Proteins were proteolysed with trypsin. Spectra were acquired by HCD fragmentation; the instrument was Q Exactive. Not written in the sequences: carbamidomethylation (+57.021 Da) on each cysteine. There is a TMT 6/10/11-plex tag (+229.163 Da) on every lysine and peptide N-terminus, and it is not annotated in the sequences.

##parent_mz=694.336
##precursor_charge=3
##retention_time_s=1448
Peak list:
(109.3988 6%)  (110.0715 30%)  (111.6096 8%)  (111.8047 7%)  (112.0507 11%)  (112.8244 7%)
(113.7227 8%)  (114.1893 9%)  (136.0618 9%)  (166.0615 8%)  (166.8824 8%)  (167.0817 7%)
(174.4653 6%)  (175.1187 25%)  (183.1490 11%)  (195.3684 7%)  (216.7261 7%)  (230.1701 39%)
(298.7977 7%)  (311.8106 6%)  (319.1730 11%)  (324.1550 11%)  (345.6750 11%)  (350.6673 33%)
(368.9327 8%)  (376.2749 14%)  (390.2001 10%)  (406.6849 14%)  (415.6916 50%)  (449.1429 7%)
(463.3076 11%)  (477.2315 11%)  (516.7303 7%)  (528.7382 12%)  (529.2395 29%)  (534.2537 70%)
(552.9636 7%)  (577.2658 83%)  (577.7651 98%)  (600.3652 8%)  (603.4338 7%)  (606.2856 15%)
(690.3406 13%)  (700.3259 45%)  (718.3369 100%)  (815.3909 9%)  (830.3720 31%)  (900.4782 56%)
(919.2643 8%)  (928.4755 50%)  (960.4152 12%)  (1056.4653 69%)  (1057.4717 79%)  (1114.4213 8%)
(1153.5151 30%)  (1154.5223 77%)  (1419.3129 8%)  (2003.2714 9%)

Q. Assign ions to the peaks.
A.
y1 +R: 175.1187
y3 +GS: 319.1730
y6 +GTE: 606.2856
y8 +HS: 830.3720
y8(2+): 415.6916
y10 +PE: 1056.4653
y10(2+): 528.7382
y11 +P: 1153.5151
y11(2+): 577.2658
b1 +C: 390.2001
b2 +S: 477.2315
b3 +G: 534.2537
b5 +PS: 718.3369
b6 +P: 815.3909
b7 +L: 928.4755
y8-18(2+): 406.6849
b5-18: 700.3259
a5: 690.3406
a7: 900.4782
internal PPE: 324.1550
H immonium: 110.0715
tag ion: 230.1701
y11(2+) 13C: 577.7651
y10 13C: 1057.4717

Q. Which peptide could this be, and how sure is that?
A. CSGPSPLPPEHSGTEGSR
Certainty: confident

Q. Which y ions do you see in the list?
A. y1, y3, y6, y8, y10 and y11.

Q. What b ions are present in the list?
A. b1, b2, b3, b5, b6 and b7.

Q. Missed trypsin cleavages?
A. No, none.

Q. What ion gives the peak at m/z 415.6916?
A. Identity of m/z 415.6916: y8(2+) - the last 8 residues (HSGTEGSR), charge 2+.